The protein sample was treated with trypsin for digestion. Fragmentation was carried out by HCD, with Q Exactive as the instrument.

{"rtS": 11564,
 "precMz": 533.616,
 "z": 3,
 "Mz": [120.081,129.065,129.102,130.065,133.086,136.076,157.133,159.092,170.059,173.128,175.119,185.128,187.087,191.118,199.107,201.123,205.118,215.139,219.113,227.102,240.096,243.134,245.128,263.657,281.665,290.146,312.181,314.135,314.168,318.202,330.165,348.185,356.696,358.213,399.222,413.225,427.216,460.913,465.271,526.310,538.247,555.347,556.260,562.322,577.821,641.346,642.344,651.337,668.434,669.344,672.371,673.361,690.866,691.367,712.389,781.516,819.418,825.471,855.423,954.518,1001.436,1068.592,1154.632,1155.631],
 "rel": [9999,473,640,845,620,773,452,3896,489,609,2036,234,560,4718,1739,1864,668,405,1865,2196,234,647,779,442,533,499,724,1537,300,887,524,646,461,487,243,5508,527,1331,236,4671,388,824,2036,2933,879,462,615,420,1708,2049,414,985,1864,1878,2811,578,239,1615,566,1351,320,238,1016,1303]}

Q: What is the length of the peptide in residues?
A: 13 amino acid residues.

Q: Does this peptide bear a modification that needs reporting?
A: No modifications to list.

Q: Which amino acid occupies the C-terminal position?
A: Arginine (R).

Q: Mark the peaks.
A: 120.081 imm(F); 159.092 imm(W); 173.128 internal SL-CO; 175.119 y1; 191.118 a2; 199.107 internal PE-CO; 201.123 internal SL; 215.139 internal IT; 219.113 b2; 227.102 internal PE; 243.134 internal LE; 263.657 y4++; 312.181 y2; 314.135 internal PES; 330.165 internal ESL; 348.185 y5-NH3++; 356.696 y5++; 413.225 y3; 427.216 internal PESL; 460.913 y11+++; 526.310 y4; 556.260 internal PESLE; 577.821 y9++; 642.344 y10++; 669.344 internal PESLEL; 690.866 y11++; 691.367 y11++ 13C; 712.389 y5; 825.471 y6; 954.518 y7; 1154.632 y9; 1155.631 y9 13C

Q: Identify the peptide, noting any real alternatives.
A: FAPESLELWITHR (confidence 99%)